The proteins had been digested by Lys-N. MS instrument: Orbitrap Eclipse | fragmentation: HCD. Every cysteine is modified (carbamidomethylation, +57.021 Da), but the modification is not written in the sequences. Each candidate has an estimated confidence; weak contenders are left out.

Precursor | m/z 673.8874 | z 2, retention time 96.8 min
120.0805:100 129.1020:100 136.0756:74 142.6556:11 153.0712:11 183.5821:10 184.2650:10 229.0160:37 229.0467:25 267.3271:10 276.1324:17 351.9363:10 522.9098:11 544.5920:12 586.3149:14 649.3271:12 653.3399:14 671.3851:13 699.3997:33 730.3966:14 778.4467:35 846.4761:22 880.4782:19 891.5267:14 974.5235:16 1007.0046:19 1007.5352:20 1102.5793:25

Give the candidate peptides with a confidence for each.
* KITQDIFQQLL (prob. 0.99)

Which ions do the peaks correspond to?
586.3149 b5
699.3997 b6
974.5235 b8
1102.5793 b9
120.0805 imm(F)

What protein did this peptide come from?
Methionine--tRNA ligase, cytoplasmic (MARS1, P56192), residues 364 to 374.

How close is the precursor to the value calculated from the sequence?
The calculated m/z equals 673.8876; accordingly, the error equals -0.2 ppm.